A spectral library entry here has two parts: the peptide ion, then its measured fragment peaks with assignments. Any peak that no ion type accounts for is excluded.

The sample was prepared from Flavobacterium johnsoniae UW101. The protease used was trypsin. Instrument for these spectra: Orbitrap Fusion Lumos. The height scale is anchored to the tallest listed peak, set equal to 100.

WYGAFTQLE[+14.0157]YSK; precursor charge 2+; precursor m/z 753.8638
129.102 : 19% y1-H2O
130.086 : 7% y1-NH3
136.075 : 16% imm. Y
147.113 : 17% y1
159.091 : 100% imm. W
216.132 : 9% y2-H2O
221.092 : 12% internal-YG
230.113 : 10% internal-TQ
234.144 : 26% y2
292.129 : 9% internal-YGA
322.155 : 89% a2
343.196 : 10% internal-TQL
350.149 : 10% b2
359.170 : 10% internal-FTQ-H2O
377.181 : 20% internal-FTQ
397.208 : 28% y3
407.171 : 19% b3
540.265 : 26% y4
653.348 : 26% y5
764.378 : 15% y6-NH3
781.404 : 16% y6
882.455 : 35% y7
1029.520 : 32% y8
1100.562 : 14% y9
1157.581 : 65% y10
1320.651 : 19% y11
Match confidence: 90%